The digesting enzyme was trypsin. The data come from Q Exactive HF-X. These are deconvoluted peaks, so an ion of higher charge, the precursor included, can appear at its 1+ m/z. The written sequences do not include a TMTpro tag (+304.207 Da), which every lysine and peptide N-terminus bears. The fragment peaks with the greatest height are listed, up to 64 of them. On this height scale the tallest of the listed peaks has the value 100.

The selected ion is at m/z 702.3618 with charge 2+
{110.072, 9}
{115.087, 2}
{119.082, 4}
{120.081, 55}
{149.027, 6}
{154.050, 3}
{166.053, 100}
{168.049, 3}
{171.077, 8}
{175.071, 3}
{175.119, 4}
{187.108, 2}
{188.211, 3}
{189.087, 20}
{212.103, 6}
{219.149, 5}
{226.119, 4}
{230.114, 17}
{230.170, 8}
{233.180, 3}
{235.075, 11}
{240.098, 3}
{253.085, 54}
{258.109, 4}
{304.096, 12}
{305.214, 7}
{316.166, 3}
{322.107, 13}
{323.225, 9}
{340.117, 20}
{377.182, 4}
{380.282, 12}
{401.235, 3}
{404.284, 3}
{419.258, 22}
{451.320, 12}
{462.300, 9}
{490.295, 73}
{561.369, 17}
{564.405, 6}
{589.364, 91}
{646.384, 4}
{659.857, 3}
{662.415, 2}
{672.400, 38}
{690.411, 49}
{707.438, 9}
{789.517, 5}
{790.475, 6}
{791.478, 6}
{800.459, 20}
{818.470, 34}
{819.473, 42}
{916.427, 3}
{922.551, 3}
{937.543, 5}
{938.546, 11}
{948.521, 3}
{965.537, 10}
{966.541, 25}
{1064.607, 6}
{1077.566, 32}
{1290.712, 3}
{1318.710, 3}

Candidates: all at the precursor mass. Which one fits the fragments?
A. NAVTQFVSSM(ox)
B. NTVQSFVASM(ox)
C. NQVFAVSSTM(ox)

A

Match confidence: very strong, 99%
Peak labels: 166.053 y(1), 589.364 b(3), 490.295 b(2), 120.081 immonium F, 253.085 y(2), 690.411 b(4), 672.400 b(4)-18, 818.470 b(5), 419.258 b(1), 189.087 y(2)-64, 340.117 y(3), 800.459 b(5)-18, 230.114 TQ internal, 561.369 a(3), 322.107 y(3)-18, 235.075 y(2)-18, 965.537 b(6), 462.300 a(2), 305.214 whole tag, 791.478 a(5) isotope, 790.475 a(5), 1064.607 b(7), 212.103 TQ-18 internal, 937.543 a(6), 377.182 TQF internal, 948.521 b(6)-17, 175.071 SS internal, 662.415 a(4), 187.108 VS internal